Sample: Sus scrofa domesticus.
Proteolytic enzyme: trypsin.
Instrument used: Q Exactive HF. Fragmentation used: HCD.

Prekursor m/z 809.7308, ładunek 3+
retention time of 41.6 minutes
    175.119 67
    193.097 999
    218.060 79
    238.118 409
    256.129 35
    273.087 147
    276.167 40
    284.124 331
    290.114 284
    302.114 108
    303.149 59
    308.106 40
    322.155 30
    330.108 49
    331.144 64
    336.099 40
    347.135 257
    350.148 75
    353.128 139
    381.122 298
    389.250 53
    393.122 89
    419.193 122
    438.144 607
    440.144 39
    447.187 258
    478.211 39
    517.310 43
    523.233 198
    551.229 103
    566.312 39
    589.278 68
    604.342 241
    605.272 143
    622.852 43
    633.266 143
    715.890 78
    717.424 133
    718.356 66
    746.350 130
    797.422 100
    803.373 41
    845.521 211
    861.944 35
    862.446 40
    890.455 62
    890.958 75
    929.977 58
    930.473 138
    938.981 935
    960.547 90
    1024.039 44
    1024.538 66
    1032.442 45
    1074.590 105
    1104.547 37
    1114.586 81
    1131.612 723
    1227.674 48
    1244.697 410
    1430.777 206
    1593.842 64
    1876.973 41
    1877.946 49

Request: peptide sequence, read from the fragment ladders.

Given a precursor m/z of 809.7308 and a charge of 3+, the neutral mass equals 2426.171 Da.

We read the y series from the C-terminus, starting from water plus a proton (19.018):
y1 175.119: +156.101 = R
y2 276.167: +101.048 = T
y3 389.250: +113.083 = L/I
y4 517.310: +128.060 = Q
y5 604.342: +87.032 = S
y6 717.424: +113.082 = L/I
y7 845.521: +128.097 = K
y8 960.547: +115.026 = D
y9 1074.590: +114.043 = N
y10 1131.612: +57.022 = G
y11 1244.697: +113.085 = L/I
y12 1430.777: +186.080 = W
y13 1593.842: +163.065 = Y
Delta mass, final y ion to intact peptide (MH+): 833.34 = a gap, left open

From a start of one proton (1.007), the b ions read from the N-terminal end:
b? 381.122: +380.115 = a gap, left open
b? 438.144: +57.022 = G
b? 551.229: +113.085 = L/I

Joining the ladders at b 551.229 and y 1593.842: 283.11 = a mass that would fit P + W

The steps fix <gap 380.115>GL<gap 283.11>YWLGNDKLSQLTR, where a mass stands for residues that they leave open. Leu and Ile weigh the same, so both are written L.

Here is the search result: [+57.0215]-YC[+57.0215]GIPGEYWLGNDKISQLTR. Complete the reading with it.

- [+57.0215]-YC[+57.0215]: calculated 380.115, observed 380.115
- PGE: calculated 283.117, observed 283.11
The peptide's calculated mass is 2426.169 Da.

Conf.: 0.85
What each peak is: [(175.119, "y1"), (276.167, "y2"), (389.250, "y3"), (517.310, "y4"), (604.342, "y5"), (717.424, "y6"), (845.521, "y7"), (960.547, "y8"), (1074.590, "y9"), (1131.612, "y10"), (566.312, "y10(2+)"), (1244.697, "y11"), (622.852, "y11(2+)"), (1430.777, "y12"), (715.890, "y12(2+)"), (1593.842, "y13"), (797.422, "y13(2+)"), (861.944, "y14(2+)"), (890.455, "y15(2+)"), (938.981, "y16(2+)"), (1024.039, "y18(2+)"), (381.122, "b2"), (438.144, "b3"), (551.229, "b4"), (1114.586, "y10-17"), (1227.674, "y11-17"), (929.977, "y16-18(2+)"), (930.473, "y16-17(2+)"), (193.097, "a1"), (353.128, "a2"), (523.233, "a4"), (218.060, "int C[+57.0215]G"), (284.124, "int PGE"), (322.155, "int YW-28"), (331.144, "int C[+57.0215]GI"), (350.148, "int YW"), (447.187, "int PGEY"), (633.266, "int PGEYW"), (746.350, "int PGEYWL"), (862.446, "y14(2+) M+1"), (890.958, "y15(2+) M+1"), (1024.538, "y18(2+) M+1")]